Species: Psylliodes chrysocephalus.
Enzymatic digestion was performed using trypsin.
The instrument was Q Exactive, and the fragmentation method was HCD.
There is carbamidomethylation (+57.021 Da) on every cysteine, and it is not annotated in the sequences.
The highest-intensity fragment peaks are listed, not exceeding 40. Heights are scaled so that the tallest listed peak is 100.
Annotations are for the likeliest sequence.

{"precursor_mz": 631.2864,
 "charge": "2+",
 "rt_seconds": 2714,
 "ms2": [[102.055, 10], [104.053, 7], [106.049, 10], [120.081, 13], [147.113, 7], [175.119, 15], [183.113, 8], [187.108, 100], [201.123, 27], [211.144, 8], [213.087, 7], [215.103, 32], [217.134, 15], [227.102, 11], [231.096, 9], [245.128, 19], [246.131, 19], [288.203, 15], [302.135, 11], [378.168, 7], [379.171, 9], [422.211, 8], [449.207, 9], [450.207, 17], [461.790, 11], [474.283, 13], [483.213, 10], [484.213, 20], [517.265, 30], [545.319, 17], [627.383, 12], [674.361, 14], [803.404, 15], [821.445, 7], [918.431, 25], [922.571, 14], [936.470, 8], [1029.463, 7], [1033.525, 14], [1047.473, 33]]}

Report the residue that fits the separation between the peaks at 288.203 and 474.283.
The residue matching the gap of 186.080 is tryptophan (W), residue mass 186.079.

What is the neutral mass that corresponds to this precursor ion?
A neutral mass of 1260.558 Da follows from (m/z − 1.00728) × 2.

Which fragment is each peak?
175.12 y1+ +R; 288.20 y2+ +I; 474.28 y3+ +W; 545.32 y4+ +A; 674.36 y5+ +E; 803.40 y6+ +E; 918.43 y7+ +D; 1047.47 y8+ +E; 215.10 b2+ +DV; 1029.46 y8-H2O+; 187.11 a2+; 102.06 imm(E)

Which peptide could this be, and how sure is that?
1. DVEDEEAWIR (0.99)

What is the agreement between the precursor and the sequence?
m/z (calc) = 631.2884; error = -3.2 ppm.

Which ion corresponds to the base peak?
m/z: 187.108 | Ion: a2+ | Description: the first 2 residues (DV), charge 1+, minus CO